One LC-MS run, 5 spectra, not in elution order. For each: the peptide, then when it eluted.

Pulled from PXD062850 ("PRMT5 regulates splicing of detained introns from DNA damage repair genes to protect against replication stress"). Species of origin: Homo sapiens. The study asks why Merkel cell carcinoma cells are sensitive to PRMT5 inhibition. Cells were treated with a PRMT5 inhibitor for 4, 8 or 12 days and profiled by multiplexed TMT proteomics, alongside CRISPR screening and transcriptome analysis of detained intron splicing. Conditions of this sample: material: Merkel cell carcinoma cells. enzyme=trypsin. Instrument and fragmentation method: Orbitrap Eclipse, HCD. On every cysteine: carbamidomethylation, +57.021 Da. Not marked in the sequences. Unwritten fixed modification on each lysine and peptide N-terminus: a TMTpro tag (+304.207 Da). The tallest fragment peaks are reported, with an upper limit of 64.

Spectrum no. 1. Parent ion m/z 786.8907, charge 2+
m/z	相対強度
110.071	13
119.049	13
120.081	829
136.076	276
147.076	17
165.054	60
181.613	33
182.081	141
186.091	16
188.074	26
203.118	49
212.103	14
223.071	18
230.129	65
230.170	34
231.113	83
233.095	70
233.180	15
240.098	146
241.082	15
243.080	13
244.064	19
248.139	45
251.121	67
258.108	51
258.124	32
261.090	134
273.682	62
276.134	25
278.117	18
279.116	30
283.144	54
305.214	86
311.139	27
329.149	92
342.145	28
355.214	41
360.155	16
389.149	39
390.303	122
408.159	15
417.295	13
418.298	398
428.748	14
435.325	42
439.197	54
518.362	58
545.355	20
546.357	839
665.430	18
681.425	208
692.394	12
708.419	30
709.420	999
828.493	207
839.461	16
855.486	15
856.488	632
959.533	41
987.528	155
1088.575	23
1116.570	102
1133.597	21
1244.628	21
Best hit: LQYFMEQFY [confident]
Peak identities: [(709.42, "b_3"), (546.36, "b_2"), (120.08, "imm(F)"), (856.49, "b_4"), (418.30, "b_1"), (136.08, "imm(Y)"), (681.43, "a_3"), (828.49, "a_4"), (987.53, "b_5"), (240.10, "int EQ-H2O"), (182.08, "y_1"), (261.09, "int ME"), (390.30, "a_1"), (1116.57, "b_6"), (329.15, "y_2"), (305.21, "whole tag"), (233.10, "int ME-CO"), (251.12, "int FM-CO"), (518.36, "a_2"), (439.20, "y_3-H2O"), (258.11, "int EQ"), (248.14, "int QF-CO"), (959.53, "a_5"), (389.15, "int MEQ"), (279.12, "int FM"), (311.14, "y_2-H2O"), (276.13, "int QF"), (1088.58, "a_6"), (1244.63, "b_7"), (839.46, "b_4-NH3"), (408.16, "int FME"), (243.08, "int ME-H2O"), (692.39, "b_3-NH3")]
Elution time: 84.6 minutes

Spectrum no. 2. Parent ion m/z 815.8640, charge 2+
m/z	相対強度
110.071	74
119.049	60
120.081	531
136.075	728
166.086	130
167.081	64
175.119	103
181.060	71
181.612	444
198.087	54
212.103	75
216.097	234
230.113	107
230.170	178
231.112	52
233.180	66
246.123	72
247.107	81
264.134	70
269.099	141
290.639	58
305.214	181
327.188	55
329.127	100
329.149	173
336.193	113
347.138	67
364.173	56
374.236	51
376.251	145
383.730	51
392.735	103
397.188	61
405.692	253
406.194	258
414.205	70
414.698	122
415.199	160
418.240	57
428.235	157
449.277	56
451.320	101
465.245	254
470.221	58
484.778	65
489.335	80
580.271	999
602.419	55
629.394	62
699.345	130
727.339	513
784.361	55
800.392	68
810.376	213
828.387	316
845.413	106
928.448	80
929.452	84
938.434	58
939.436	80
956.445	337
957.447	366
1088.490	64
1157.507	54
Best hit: CDFTQMSQYF [confident]
Peak identities: [(580.27, "b_2"), (136.08, "imm(Y)"), (120.08, "imm(F)"), (727.34, "b_3"), (957.45, "b_5 isotope"), (956.45, "b_5"), (828.39, "b_4"), (465.25, "b_1"), (216.10, "int SQ"), (810.38, "b_4-H2O"), (305.21, "whole tag"), (329.15, "y_2"), (699.35, "a_3"), (166.09, "y_1"), (230.11, "int TQ"), (329.13, "int QMS-H2O"), (929.45, "a_5 isotope"), (928.45, "a_5"), (212.10, "int TQ-H2O"), (800.39, "a_4"), (347.14, "int QMS"), (938.43, "b_5-H2O"), (198.09, "int SQ-H2O")]
Elution time: 57.8 minutes

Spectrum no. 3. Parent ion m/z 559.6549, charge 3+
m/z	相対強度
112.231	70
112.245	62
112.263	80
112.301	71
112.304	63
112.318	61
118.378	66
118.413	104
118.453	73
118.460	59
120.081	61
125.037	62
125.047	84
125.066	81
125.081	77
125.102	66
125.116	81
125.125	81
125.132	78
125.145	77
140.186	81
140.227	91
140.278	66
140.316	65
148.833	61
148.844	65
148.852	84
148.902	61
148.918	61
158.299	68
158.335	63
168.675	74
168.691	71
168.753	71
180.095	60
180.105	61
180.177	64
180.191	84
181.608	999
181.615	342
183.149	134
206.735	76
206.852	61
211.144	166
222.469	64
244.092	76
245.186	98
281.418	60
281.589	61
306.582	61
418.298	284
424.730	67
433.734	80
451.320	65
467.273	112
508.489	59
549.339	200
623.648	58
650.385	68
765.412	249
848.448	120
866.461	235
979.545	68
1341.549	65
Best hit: LMTDTINEPILL [confident]
Peak identities: [(418.30, "b_1"), (765.41, "b_4"), (866.46, "b_5"), (549.34, "b_2"), (848.45, "b_5-H2O"), (245.19, "y_2"), (979.55, "b_6"), (650.39, "b_3")]
Elution time: 80.3 minutes

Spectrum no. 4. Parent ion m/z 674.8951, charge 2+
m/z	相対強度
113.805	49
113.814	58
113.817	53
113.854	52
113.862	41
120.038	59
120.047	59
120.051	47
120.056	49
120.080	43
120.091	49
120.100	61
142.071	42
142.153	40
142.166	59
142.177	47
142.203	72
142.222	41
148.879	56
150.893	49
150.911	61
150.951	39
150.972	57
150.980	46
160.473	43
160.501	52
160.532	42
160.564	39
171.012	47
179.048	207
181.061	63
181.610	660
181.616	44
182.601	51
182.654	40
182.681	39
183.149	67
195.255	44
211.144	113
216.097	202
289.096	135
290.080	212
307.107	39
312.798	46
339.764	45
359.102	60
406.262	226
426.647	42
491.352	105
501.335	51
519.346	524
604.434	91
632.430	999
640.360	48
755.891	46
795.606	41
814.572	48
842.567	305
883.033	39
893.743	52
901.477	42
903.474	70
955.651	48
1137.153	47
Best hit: TIIPLISQC [confident]
Peak identities: [(632.43, "b_3"), (519.35, "b_2"), (842.57, "b_5"), (406.26, "b_1"), (290.08, "y_2-NH3"), (179.05, "y_1"), (216.10, "int SQ"), (289.10, "y_2-H2O"), (211.14, "int IP"), (491.35, "a_2"), (604.43, "a_3"), (183.15, "int IP-CO"), (501.34, "b_2-H2O"), (814.57, "a_5"), (955.65, "b_6"), (307.11, "y_2")]
Elution time: 61.3 minutes

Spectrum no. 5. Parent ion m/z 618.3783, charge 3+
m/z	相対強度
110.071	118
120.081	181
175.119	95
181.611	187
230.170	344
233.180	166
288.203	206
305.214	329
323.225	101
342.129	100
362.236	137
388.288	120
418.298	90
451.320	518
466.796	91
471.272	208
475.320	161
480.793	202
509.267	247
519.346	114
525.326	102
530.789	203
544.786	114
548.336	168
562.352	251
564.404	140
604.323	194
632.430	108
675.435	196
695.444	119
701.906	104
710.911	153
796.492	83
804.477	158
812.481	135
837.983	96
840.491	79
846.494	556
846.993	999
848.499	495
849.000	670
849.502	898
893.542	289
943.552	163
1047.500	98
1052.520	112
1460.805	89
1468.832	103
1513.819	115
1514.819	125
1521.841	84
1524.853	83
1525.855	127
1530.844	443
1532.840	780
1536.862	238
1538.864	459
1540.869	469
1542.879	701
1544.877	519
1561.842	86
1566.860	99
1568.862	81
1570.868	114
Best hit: GLSLERPTMIK [confident]
Peak identities: [(451.32, "y_1"), (305.21, "whole tag"), (893.54, "y_5"), (562.35, "b_3"), (480.79, "b_6++"), (675.44, "b_4"), (943.55, "b_6-NH3"), (475.32, "b_2"), (804.48, "b_5"), (564.40, "y_2"), (362.24, "b_1"), (695.44, "y_3"), (701.91, "b_10++"), (525.33, "y_6++"), (796.49, "y_4")]
Elution time: 35.0 minutes